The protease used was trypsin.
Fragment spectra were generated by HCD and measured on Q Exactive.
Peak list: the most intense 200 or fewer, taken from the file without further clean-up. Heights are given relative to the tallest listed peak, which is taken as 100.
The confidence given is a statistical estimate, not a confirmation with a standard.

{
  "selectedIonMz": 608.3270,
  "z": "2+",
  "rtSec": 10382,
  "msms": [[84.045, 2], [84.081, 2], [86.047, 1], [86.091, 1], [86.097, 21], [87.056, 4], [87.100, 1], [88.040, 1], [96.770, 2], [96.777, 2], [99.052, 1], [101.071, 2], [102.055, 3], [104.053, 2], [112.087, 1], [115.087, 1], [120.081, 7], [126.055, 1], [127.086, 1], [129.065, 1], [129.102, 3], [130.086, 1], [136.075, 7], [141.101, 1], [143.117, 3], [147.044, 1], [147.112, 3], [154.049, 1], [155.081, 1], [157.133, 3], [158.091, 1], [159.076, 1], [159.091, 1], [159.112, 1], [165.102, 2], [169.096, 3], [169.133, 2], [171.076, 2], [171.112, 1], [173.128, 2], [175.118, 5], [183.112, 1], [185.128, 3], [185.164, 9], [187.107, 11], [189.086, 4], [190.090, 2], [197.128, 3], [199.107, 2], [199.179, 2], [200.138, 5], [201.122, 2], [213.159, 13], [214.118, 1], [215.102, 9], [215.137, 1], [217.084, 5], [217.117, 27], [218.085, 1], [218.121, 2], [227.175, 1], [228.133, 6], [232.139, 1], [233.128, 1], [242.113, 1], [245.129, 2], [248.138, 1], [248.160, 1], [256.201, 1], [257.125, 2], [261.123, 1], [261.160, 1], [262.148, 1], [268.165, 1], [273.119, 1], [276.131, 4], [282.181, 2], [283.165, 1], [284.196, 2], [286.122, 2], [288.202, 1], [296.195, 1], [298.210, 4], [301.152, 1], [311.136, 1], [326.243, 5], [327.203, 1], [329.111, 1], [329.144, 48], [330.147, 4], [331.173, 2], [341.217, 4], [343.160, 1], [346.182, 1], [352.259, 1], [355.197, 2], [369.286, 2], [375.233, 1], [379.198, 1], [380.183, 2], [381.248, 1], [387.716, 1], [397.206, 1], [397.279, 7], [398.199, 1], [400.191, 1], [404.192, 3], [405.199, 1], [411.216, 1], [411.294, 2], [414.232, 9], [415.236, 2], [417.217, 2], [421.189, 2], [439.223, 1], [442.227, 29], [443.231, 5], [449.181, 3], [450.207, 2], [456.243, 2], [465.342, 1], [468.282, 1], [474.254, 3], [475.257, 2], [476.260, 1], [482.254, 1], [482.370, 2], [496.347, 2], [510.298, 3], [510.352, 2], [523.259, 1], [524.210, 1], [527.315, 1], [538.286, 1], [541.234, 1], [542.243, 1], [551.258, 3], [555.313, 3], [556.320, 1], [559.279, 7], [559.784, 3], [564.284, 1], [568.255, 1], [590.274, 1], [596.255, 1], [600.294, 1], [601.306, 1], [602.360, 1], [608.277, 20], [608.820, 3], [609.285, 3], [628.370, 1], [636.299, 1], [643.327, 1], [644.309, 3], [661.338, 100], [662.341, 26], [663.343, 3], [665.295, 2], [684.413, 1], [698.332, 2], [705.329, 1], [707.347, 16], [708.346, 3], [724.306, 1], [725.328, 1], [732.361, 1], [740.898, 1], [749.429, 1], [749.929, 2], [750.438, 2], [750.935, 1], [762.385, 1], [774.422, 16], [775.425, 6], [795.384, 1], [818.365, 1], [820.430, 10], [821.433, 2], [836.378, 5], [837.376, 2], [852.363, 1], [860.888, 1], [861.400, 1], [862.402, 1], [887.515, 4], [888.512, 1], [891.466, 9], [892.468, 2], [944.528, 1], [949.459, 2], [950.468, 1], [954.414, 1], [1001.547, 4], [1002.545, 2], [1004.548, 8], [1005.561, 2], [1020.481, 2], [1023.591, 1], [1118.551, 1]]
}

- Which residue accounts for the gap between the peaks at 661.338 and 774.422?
  gap=113.084; residue=leucine or isoleucine (L/I); residue mass=113.084

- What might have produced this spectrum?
  DVNLIPFAGNR
How sure: 99%

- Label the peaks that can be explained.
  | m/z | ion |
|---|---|
| 661.338 | y6 |
| 329.144 | b3 |
| 442.227 | b4 |
| 662.341 | y6 13C |
| 86.097 | L/I immonium |
| 774.422 | y7 |
| 187.107 | a2 |
| 414.232 | a4 |
| 215.102 | b2 |
| 120.081 | F immonium |
| 228.133 | NL internal |
| 775.425 | y7 13C |
| 200.138 | NL-CO internal |
| 443.231 | b4 13C |
| 175.118 | y1 |
| 330.147 | b3 13C |
| 276.131 | FAG internal |
| 1001.547 | y9 |
| 341.217 | NLI internal |
| 87.056 | N immonium |
| 644.309 | y6-NH3 |
| 663.343 | y6 13C2 |
| 555.313 | b5 |
| 199.179 | LI-CO internal |
| 101.071 | AG-CO internal |
| 331.173 | y6^2 |
| 1002.545 | y9 13C |
| 245.129 | PF internal |
| 417.217 | y4 |
| 415.236 | a4 13C |
| 227.175 | LI internal |
| 527.315 | a5 |
| 346.182 | y3 |
| 311.136 | b3-H2O |
| 564.284 | y5 |
| 214.118 | VN internal |
| 327.203 | VNL internal |
| 88.040 | a1 |
| 158.091 | y1-NH3 |
| 87.100 | L/I immonium 13C |
| 379.198 | y7-NH3^2 |
| 538.286 | b5-NH3 |
| 400.191 | y4-NH3 |
| 556.320 | b5 13C |
| 387.716 | y7^2 |
| 112.087 | R-NH3 immonium |
| 301.152 | a3 |
| 129.065 | AG internal |
Probably co-isolated: VLLALVGTGMSR, 2+, precursor 608.86. Ions: b2 213.159, y2 262.148, b3 326.243, b4 397.279, y4 450.207, y5 551.258, y6 608.277, y7 707.347, y8 820.430, y9 891.466, y10 1004.548